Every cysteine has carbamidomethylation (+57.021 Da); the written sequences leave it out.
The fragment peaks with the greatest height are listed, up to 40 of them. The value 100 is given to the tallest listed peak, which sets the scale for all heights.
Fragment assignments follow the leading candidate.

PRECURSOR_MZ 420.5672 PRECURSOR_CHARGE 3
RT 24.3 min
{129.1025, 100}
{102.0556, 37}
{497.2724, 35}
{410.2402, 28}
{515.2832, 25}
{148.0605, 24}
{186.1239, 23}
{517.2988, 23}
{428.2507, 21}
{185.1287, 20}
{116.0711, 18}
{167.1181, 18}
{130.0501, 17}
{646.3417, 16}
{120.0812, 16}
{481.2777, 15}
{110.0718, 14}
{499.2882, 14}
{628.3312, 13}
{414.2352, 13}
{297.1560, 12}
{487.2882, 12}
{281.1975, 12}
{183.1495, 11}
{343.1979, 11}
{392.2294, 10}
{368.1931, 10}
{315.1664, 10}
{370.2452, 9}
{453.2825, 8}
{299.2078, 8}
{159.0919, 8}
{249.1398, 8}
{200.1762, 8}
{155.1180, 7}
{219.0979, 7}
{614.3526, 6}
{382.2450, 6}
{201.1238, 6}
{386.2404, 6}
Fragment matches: [(148.0605, "y1"), (219.0979, "y2"), (517.2988, "y5"), (646.3417, "y6"), (343.1979, "b3"), (414.2352, "b4"), (515.2832, "b5"), (614.3526, "b6"), (130.0501, "y1-H2O"), (499.2882, "y5-H2O"), (628.3312, "y6-H2O"), (497.2724, "b5-H2O"), (249.1398, "b5-H2O^2+"), (200.1762, "a2"), (386.2404, "a4"), (487.2882, "a5"), (297.1560, "internal EGK-H2O"), (299.2078, "internal GKL"), (315.1664, "internal EGK"), (370.2452, "internal GKLA"), (428.2507, "internal EGKL"), (102.0556, "immonium E")]
Best candidate: KVDATVEGKLAE - 99%
Formula: C54H94N14O20
Bonds covered: 7 of 11
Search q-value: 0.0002
Residues whose order the peaks leave open: K1-D3, G8-L10

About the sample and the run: The biological material was derived from Macrostomum lignano. The sample: strain: DV1; material: tail tissue; extract: deglycosylated. Digestion was done with Lys-N. Fragmentation by HCD; spectra measured on Q Exactive.